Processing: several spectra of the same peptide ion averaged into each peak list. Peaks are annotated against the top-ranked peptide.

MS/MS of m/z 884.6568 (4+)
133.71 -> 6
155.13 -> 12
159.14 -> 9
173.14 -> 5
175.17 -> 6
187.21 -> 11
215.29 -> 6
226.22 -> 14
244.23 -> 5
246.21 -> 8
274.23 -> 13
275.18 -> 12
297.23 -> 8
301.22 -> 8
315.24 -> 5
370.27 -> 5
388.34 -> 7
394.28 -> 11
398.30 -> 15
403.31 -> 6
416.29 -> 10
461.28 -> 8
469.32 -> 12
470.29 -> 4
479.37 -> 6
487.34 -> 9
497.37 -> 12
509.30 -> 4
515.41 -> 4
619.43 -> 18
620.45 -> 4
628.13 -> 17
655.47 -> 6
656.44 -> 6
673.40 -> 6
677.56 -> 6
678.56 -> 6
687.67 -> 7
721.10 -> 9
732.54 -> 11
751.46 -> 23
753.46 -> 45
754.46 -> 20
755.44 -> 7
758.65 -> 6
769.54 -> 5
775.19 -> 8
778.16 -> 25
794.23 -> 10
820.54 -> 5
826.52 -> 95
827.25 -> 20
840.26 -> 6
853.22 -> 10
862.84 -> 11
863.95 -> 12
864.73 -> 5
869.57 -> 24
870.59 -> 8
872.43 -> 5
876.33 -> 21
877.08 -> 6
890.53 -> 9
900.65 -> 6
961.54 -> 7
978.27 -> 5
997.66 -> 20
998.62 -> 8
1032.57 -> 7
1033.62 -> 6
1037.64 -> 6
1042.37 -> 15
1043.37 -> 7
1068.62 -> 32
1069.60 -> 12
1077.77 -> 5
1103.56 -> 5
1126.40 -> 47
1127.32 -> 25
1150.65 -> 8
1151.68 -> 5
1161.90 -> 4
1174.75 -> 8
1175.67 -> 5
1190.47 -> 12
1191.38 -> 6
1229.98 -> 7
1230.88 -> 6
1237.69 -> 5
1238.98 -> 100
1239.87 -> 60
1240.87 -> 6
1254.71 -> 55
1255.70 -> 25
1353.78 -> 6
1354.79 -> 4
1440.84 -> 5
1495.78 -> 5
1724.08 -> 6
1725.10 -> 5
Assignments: 155.13: b2-H2O, 159.14: imm(W), 173.14: b2, 226.22: b3-H2O, 394.28: y3, 398.30: b5-H2O, 416.29: b5, 469.32: b6-H2O, 470.29: b6-H2O isotope, 487.34: b6, 509.30: y4, 673.40: b7, 751.46: y21(3+), 753.46: y6, 754.46: y6 isotope, 826.52: y24(3+), 863.95: y25(3+), 869.57: b17(2+), 872.43: y7-H2O, 890.53: y7, 961.54: y8, 978.27: y18(2+), 1068.62: y20-H2O(2+), 1077.77: y20(2+), 1103.56: y10, 1126.40: y21(2+), 1190.47: y23(2+), 1238.98: y24(2+), 1440.84: b29(2+)
ID: ATADGAWNC[Carbamidomethyl]IPGAPAQRPPAQC[Carbamidomethyl]AAAAAHPFDC[Carbamidomethyl]SK (0.99)
PTMs: carbamidomethylation on C9, carbamidomethylation on C22 and carbamidomethylation on C32 | Formula: C150H227N47O47S3 | Calculated monoisotopic mass: 3534.5980 Da | Bonds covered: 18 of 33 | Order taken from the database: A1-T2, A3-G5, N8-C9, G12-A13, A15-Q16, P18-A24, C32-K34

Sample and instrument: The specimen is from Zea mays. Fragmentation by HCD. The fragment scans are low resolution (about ±0.5 m/z).